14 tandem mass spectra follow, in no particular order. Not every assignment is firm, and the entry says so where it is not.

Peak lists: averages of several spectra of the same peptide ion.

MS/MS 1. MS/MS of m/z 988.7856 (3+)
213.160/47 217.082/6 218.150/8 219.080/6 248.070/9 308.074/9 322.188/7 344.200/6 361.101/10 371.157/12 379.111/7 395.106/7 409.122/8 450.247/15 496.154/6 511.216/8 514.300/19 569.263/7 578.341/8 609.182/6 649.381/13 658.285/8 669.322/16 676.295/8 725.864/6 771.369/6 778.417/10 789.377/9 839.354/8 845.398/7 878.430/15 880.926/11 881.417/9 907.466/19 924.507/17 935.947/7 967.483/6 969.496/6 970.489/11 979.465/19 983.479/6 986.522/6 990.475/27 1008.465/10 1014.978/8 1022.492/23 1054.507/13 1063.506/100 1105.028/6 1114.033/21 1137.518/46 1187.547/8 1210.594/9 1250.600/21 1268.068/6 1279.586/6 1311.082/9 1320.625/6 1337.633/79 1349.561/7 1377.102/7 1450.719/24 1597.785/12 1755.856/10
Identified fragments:
213.160,b2
219.080,MS internal
248.070,SC[Carbamidomethyl] internal
308.074,C[Carbamidomethyl]M[Oxidation] internal
322.188,y2
344.200,b3
361.101,MSC[Carbamidomethyl]-18 internal
371.157,PASD internal
379.111,MSC[Carbamidomethyl] internal
395.106,SC[Carbamidomethyl]M[Oxidation] internal
409.122,C[Carbamidomethyl]M[Oxidation]T internal
450.247,y3
496.154,SC[Carbamidomethyl]M[Oxidation]T internal
569.263,y9(2+)
578.341,y4
649.381,y5
669.322,y11(2+)
725.864,y12(2+)
778.417,y6
839.354,b7
878.430,y15(2+)
907.466,y7
935.947,y16(2+)
979.465,y17(2+)
1014.978,y18(2+)
1022.492,y8
1054.507,y19-18(2+)
1063.506,y19(2+)
1105.028,y20-18(2+)
1114.033,y20(2+)
1137.518,y9
1187.547,y21(2+)
1250.600,y10
1311.082,y23(2+)
1337.633,y11
1349.561,b13-18
1450.719,y12
1597.785,y13
1755.856,y15
Possible peptides:
1. LVMSC[Carbamidomethyl]M[Oxidation]TPASDGTFISIDDEEAKQFR	99%
Matched intensity: 75% | Bonds covered: 21 of 25 | Protein: NADH-quinone oxidoreductase subunit G (nuoG, P33602)

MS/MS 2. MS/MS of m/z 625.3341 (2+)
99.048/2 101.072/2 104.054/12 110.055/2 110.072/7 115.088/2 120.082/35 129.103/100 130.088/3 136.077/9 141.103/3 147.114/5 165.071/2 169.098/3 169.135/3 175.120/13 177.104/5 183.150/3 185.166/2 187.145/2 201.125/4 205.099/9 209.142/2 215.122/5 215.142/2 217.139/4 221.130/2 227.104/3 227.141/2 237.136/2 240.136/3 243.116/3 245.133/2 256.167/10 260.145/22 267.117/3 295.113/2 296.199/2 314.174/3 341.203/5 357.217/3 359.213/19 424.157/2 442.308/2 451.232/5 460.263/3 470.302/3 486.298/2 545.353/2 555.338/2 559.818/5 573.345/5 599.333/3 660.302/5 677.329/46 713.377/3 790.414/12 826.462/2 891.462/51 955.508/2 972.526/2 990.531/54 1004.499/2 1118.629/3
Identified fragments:
104.054,Imm-M
120.082,Imm-F
175.120,y1
187.145,TL-28 internal
201.125,VT internal
215.142,TL internal
227.104,PE internal
243.116,b2-17
260.145,b2
341.203,b3-18
359.213,b3
442.308,KVTL internal
451.232,y3
460.263,b4
545.353,a5
555.338,b5-18
559.818,y9(2+)
573.345,b5
660.302,y5-17
677.329,y5
790.414,y6
891.462,y7
972.526,y8-18
990.531,y8
1118.629,y9
Possible peptides:
1. MKVTLPEFER	99%
Matched intensity: 59% | Bonds covered: 7 of 9 | Protein: Bifunctional protein HldE (hldE, P76658)

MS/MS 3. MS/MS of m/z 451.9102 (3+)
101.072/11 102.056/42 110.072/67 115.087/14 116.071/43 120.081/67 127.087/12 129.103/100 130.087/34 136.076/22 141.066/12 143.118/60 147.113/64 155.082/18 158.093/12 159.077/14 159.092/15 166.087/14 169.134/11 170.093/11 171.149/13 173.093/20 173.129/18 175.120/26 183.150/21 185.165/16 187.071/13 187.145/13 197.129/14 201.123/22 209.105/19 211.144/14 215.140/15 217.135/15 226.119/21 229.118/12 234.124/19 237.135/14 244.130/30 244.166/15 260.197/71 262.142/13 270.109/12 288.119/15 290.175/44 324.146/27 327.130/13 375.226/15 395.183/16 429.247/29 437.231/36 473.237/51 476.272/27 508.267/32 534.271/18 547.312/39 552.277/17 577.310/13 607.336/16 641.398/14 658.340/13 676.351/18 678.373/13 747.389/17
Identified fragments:
102.056,Imm-E
110.072,Imm-H
129.103,y1-18
130.087,y1-17
147.113,y1
159.092,Imm-W
260.197,y2
270.109,ATD-18 internal
288.119,ATD internal
375.226,y3
395.183,WHA internal
437.231,b3
476.272,y4
508.267,b4
547.312,y5
607.336,b5
658.340,y6-18
676.351,y6
678.373,b6
747.389,y7
Possible peptides:
1. LWHAVAEATDLK	99%
Matched intensity: 42% | Bonds covered: 9 of 11

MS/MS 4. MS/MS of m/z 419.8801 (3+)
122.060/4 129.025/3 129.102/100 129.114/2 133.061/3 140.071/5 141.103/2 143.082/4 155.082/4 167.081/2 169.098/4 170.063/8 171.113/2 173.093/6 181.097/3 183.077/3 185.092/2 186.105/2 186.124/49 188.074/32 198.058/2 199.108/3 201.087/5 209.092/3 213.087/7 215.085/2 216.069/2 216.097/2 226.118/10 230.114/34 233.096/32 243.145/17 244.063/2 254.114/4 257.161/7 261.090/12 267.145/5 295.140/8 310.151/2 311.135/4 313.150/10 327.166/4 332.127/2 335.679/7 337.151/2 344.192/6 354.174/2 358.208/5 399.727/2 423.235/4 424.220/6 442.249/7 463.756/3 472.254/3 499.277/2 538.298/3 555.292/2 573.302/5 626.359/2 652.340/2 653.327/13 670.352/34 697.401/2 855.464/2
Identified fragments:
133.061,y1
213.087,y2-17
230.114,y2
233.096,a2
257.161,AGK internal
261.090,b2
295.140,PTN-18 internal
313.150,PTN internal
327.166,y6-17(2+)
332.127,b3
335.679,y6(2+)
344.192,TNK internal
358.208,y3
399.727,y7(2+)
463.756,y9(2+)
472.254,y4
499.277,y10(2+)
538.298,PTNKP internal
555.292,y5-18
573.302,y5
652.340,y6-18
653.327,y6-17
670.352,y6
855.464,y8
Possible peptides:
1. MEAAGKPTNKPN	99%
Matched intensity: 39% | Bonds covered: 10 of 11

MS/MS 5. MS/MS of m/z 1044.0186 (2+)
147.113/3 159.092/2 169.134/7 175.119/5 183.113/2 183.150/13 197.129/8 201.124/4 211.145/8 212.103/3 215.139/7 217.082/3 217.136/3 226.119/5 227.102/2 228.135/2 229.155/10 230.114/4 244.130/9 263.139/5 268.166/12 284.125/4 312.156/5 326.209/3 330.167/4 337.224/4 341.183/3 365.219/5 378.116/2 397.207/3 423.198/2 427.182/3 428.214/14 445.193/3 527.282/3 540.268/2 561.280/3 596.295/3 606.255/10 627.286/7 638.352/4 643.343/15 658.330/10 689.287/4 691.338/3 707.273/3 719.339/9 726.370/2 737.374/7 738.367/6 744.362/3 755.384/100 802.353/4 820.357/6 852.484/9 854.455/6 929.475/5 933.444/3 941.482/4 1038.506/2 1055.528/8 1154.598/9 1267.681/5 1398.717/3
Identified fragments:
147.113,y1
159.092,Imm-W
169.134,VP-28 internal
183.113,b2-18
197.129,VP internal
201.124,b2
212.103,PGG internal
217.082,SE internal
312.156,b3-18
330.167,b3
378.116,DMM internal
423.198,PPGGN internal
445.193,SELD internal
540.268,b5-18
561.280,y5
658.330,y6
755.384,y7
802.353,b7-18
820.357,b7
854.455,y8
933.444,b8
941.482,y9
1038.506,y10-17
1055.528,y10
1154.598,y11
1267.681,y12
1398.717,y13
Possible peptides:
1. LSELDMMIVNSVPPGGNWK	98%
Matched intensity: 50% | Bonds covered: 12 of 18

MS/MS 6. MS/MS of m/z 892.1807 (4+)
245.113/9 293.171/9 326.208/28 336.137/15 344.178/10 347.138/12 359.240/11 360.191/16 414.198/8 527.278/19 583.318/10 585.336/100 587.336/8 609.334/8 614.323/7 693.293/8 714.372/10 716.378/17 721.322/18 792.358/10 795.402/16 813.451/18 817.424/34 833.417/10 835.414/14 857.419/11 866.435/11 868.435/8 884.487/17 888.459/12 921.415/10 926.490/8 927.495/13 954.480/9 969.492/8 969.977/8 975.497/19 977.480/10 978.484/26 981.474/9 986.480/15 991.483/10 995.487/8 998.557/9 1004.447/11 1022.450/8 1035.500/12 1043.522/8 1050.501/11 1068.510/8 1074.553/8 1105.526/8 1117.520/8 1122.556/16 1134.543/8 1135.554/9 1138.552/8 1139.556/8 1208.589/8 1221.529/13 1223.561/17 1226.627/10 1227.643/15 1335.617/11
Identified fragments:
293.171,y5(2+)
336.137,b3
344.178,ETI internal
347.138,M[Oxidation]AQ internal
359.240,y3
585.336,y5
693.293,b6
716.378,y6
792.358,b7
817.424,y7
888.459,y8
921.415,b8
975.497,y9
977.480,y18-18(2+)
986.480,y18(2+)
1004.447,b9-18
1022.450,b9
1105.526,y10-17
1117.520,b10-18
1122.556,y10
Possible peptides:
1. MGFIEDVETIM[Oxidation]AQIPEGH[Oxidation]QTALFSATMPEAIR	50%
2. MGFIEDVETIM[Oxidation]AQIP[Oxidation]EGHQTALFSATMPEAIR	20%
3. MGFIEDVETIM[Oxidation]AQIPEGHQTALFSATM[Oxidation]PEAIR	15%
Localization is not certain.
Protein: ATP-dependent RNA helicase DeaD (deaD, P0A9P6)

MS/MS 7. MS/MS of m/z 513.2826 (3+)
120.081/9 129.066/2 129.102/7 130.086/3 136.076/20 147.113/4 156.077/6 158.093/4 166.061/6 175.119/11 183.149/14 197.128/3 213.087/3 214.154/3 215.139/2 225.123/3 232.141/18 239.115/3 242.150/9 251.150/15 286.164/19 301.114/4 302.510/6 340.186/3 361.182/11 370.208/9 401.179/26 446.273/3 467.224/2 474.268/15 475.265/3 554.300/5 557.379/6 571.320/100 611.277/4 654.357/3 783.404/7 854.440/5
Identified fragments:
158.093,y1-17
175.119,y1
214.154,a2
225.123,b2-17
232.141,y2
242.150,b2
286.164,y5(2+)
301.114,GGGE internal
340.186,PLE internal
361.182,y3
370.208,b3
474.268,y4
475.265,y4 isotope
571.320,y5
654.357,b7
783.404,b8
854.440,b9
Possible peptides:
1. LQQLGGGEAIPLEGR	99%
Matched intensity: 60% | Bonds covered: 10 of 14 | Protein: 4-hydroxy-3-methylbut-2-enyl diphosphate reductase (ispH, P62623)

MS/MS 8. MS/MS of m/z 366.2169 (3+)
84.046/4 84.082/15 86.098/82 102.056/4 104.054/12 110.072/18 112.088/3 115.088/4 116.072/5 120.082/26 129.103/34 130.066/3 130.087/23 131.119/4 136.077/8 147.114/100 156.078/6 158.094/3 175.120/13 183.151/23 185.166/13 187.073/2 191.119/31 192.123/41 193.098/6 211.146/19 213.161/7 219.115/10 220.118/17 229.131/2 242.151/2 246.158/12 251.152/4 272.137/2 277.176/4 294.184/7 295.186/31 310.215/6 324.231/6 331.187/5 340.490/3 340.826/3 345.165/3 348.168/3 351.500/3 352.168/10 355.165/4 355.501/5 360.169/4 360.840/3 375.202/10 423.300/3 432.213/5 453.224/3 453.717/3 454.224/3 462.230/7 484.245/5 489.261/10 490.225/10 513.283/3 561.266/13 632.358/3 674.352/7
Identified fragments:
84.046,Imm-E-18
86.098,Imm-L/I
102.056,Imm-E
112.088,Imm-R-17
158.094,y1-17
175.120,y1
185.166,a2
213.161,b2
229.131,y2-17
246.158,y2
310.215,b3
324.231,PII internal
375.202,y3
423.300,b4
490.225,y4
561.266,y5
674.352,y6
Possible peptides:
1. LVPIIADEAR	99%
Matched intensity: 26% | Bonds covered: 8 of 9 | Protein: Pyruvate dehydrogenase E1 component (aceE, P0AFG8)

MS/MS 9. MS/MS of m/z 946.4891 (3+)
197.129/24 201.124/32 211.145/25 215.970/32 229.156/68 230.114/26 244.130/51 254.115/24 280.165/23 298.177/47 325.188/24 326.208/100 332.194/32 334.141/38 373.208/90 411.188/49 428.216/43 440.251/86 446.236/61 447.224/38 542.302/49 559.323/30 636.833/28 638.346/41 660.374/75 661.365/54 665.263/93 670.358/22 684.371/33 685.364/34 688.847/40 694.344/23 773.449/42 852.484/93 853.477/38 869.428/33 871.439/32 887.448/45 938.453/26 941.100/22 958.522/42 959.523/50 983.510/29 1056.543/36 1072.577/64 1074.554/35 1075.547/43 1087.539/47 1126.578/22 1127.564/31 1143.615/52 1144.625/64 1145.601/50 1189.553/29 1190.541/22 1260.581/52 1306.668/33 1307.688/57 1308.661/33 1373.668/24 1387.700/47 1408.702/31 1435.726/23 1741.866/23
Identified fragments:
197.129,b2-18
280.165,y5(2+)
298.177,b3-18
332.194,y3
446.236,y4
542.302,y5-17
559.323,y5
660.374,y6
773.449,y7
869.428,b8-18
887.448,b8
958.522,y9
959.523,y9 isotope
983.510,b9-17
1056.543,y10-17
1074.554,y20-18(2+)
1126.578,y11-18
1127.564,y11-17
1144.625,y11
1307.688,y12
1435.726,y13
Possible peptides:
1. LTTLQDNTITTSLQYAN[Deamidated]GQITLNGQK	80%
2. LTTLQDN[Deamidated]TITTSLQYANGQITLNGQK	10%
Localization is not certain.
Protein: Protein YdgA (ydgA, P77804)

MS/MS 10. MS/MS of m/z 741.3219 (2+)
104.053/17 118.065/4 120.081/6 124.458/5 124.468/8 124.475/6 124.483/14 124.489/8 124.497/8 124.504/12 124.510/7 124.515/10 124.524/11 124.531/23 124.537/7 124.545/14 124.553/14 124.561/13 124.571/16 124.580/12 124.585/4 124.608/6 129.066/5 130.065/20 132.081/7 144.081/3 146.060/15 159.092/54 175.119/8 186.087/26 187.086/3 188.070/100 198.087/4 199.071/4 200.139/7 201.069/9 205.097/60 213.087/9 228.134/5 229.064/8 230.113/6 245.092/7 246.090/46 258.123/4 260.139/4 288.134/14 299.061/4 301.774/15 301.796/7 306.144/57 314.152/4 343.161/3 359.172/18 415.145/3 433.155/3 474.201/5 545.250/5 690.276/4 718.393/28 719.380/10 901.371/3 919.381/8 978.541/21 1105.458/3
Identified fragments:
104.053,Imm-M
159.092,Imm-W
187.086,y1-18
205.097,y1
229.064,b2-17
246.090,b2
288.134,y2-18
306.144,y2
343.161,NID internal
359.172,b3
433.155,DTDT internal
474.201,b4
545.250,y4-18
690.276,b6
901.371,b8-18
919.381,b8
1105.458,b9
Possible peptides:
1. MNIDTDTQWATW	99%
Matched intensity: 36% | Bonds covered: 8 of 11 | Protein: Fructose-bisphosphate aldolase class 2 (fbaA, P0AB71)

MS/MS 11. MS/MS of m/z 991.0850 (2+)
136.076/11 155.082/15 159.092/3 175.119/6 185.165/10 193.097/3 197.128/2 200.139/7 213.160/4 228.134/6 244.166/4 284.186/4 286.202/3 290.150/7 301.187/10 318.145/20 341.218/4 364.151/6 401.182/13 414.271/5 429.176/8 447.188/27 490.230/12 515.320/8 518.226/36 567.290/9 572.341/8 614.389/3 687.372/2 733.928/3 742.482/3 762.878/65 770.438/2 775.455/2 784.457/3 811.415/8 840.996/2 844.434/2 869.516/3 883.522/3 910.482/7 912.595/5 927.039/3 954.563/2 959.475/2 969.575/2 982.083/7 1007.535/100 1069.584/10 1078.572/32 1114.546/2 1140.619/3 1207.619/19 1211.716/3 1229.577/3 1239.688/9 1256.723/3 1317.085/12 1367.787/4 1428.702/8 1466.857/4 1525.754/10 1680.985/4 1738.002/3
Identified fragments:
244.166,y2
301.187,y3
414.271,y4
515.320,y5
614.389,y6
733.928,b14(2+)
742.482,y7
770.438,b7
775.455,b15-18(2+)
784.457,b15(2+)
840.996,b16(2+)
869.516,b17(2+)
883.522,b8
912.595,y9
954.563,b9
982.083,precursor-18(2+)
1069.584,b10
1140.619,b11
1239.688,b12
1367.787,b13
1466.857,b14
1680.985,b16
1738.002,b17
Possible peptides:
1. MLRGVNVLADAVKVTLGPK	99%
Matched intensity: 17% | Bonds covered: 11 of 18 | Protein: Chaperonin GroEL (groEL, P0A6F5)

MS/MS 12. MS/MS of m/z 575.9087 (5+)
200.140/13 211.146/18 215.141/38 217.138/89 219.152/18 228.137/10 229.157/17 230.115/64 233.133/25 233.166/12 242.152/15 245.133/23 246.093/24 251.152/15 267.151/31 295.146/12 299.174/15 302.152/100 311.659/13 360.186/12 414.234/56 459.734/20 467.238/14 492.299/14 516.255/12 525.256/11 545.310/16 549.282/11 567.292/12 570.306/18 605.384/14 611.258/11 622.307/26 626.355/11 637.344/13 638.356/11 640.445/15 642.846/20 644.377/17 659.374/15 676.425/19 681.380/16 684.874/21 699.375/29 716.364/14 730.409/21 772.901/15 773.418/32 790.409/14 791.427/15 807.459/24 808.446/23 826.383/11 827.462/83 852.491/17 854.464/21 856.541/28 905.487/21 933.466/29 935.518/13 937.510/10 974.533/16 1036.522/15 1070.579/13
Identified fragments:
217.138,a2
245.133,b2
414.234,y7(2+)
659.374,y5
730.409,y6
827.462,y7
974.533,y8
Possible peptides:
1. MIM[Oxidation]LFTNSHTIRDVILFPAMRPQK	55%

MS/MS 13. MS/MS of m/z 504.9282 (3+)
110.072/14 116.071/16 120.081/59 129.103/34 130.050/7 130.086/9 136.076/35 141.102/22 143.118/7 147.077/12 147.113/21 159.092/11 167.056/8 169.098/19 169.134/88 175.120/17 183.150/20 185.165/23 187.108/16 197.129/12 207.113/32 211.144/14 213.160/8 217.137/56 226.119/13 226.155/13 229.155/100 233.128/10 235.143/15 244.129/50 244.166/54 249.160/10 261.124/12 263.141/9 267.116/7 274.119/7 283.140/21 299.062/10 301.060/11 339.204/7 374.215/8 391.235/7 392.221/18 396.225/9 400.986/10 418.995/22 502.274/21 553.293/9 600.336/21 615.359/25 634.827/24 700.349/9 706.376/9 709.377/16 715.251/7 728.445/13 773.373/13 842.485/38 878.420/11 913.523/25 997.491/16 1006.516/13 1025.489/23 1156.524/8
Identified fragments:
120.081,Imm-F
129.103,y1-18
130.086,y1-17
136.076,Imm-Y
147.113,y1
217.137,a2
226.155,y2-18
244.166,y2
391.235,y3
553.293,y10(2+)
634.827,y11(2+)
700.349,y12(2+)
1006.516,y9
Possible peptides:
1. LMYVMGRDGVFPK	99%
Matched intensity: 27% | Bonds covered: 7 of 12 | Protein: Low-affinity putrescine importer PlaP (plaP, P0AA47)

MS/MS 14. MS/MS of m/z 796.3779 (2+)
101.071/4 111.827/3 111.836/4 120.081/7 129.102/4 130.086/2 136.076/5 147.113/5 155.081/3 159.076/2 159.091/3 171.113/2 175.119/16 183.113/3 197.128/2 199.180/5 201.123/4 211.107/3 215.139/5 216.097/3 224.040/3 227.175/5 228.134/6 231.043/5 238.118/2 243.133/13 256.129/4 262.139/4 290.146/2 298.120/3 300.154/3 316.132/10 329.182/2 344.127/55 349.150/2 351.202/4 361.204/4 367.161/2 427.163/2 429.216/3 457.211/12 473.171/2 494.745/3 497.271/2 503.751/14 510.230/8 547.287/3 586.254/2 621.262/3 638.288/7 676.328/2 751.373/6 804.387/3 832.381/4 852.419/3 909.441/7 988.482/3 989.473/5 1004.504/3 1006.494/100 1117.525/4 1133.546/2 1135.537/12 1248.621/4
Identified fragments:
101.071,Imm-Q
129.102,y1-18
130.086,y1-17
147.113,y1
159.091,Imm-W
201.123,a2
211.107,b2-18
262.139,y2
361.204,y3
547.287,y4
676.328,y5
804.387,y6
1004.504,y8
1133.546,y9
Possible peptides:
1. LN[Deamidated]TEETVQEWVDK	90%
Matched intensity: 10% | Bonds covered: 8 of 12 | Protein: Tyrosine--tRNA ligase (tyrS, P0AGJ9)

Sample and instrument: Species sampled: Escherichia coli. Which fragmentation method? HCD.